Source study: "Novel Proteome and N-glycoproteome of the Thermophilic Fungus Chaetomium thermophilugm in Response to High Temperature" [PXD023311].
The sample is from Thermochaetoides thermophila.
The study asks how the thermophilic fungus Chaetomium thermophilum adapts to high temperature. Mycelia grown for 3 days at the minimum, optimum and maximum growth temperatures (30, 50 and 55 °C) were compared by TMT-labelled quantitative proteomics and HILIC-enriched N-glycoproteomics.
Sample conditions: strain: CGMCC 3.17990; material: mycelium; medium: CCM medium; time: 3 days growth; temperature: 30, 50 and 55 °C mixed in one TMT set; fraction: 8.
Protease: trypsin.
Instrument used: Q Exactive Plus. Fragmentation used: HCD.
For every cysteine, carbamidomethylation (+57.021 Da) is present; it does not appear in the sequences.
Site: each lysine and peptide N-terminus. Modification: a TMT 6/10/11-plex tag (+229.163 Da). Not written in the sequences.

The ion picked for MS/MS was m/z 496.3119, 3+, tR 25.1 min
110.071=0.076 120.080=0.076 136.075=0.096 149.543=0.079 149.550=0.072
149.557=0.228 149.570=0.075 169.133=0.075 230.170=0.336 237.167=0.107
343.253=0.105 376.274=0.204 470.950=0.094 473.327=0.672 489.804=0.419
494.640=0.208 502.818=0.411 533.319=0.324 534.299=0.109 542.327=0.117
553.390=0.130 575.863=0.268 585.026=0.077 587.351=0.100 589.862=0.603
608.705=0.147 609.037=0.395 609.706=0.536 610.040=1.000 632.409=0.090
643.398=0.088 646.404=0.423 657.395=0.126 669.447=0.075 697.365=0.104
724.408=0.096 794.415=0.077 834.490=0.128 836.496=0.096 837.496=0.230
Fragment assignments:
y5	587.351
y6 +H	724.408
y7 +I	837.496
b1 +I	343.253
b3 +PL	553.390
immonium H	110.071
whole tag	230.170
Candidate: IPLPIHEVIAR, probable
PTMs: only the fixed ones
Elemental formula: C67[13C]4H120N17[15N]O16
Calculated mass: 1485.9234 Da